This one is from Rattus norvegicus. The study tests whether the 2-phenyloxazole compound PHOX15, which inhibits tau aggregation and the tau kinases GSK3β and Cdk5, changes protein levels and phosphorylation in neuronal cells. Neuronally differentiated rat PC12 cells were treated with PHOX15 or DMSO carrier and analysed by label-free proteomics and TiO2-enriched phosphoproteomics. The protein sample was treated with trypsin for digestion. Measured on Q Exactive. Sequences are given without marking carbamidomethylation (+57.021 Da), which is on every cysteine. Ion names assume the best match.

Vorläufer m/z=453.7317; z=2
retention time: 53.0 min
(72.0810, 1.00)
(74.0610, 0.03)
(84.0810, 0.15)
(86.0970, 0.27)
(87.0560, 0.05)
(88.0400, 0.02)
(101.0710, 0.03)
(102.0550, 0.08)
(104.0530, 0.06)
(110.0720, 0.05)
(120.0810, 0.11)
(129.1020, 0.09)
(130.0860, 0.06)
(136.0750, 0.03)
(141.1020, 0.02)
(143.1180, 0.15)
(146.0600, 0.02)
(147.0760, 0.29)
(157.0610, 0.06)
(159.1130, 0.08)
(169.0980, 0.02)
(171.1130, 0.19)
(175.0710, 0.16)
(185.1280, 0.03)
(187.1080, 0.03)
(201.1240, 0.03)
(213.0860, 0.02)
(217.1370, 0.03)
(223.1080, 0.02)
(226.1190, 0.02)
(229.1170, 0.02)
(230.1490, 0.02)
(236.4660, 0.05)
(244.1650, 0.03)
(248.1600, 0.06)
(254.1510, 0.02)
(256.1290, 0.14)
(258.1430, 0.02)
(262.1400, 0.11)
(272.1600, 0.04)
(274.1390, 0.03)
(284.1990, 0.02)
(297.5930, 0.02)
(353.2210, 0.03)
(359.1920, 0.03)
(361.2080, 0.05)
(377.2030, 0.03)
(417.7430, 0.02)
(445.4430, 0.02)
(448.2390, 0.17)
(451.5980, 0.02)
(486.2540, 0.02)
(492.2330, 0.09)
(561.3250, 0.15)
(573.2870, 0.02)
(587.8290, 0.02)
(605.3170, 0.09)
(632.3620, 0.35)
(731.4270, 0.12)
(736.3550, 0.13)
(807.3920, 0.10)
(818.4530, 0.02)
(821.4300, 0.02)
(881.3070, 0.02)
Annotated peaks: 72.0810 (imm(V)); 86.0970 (imm(L/I)); 171.1130 (b2); 143.1180 (a2); 84.0810 (imm(K-NH3)); 736.3550 (y6); 807.3920 (y7); 129.1020 (y1-H2O); 492.2330 (y4); 605.3170 (y5); 102.0550 (imm(E)); 248.1600 (y2); 104.0530 (imm(M)); 130.0860 (y1-NH3); 74.0610 (imm(T)); 377.2030 (y3); 201.1240 (ID-CO internal); 359.1920 (y3-H2O); 88.0400 (imm(D)); 229.1170 (ID internal); 230.1490 (y2-H2O)
Suggested sequence: VAMIDETK, probability 99%
PTMs: none
Formula: C38H67N9O14S
Calculated monoisotopic mass: 905.4528 Da
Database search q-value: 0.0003
Observed mass: 905.449 Da
Apparently also in the isolation window: SSVALSVDK, charge 2, m/z 453.25; its peaks: 175.0710 (b2); 262.1400 (y2); 274.1390 (b3); 361.2080 (y3); 448.2390 (y4); 561.3250 (y5); 632.3620 (y6); 731.4270 (y7)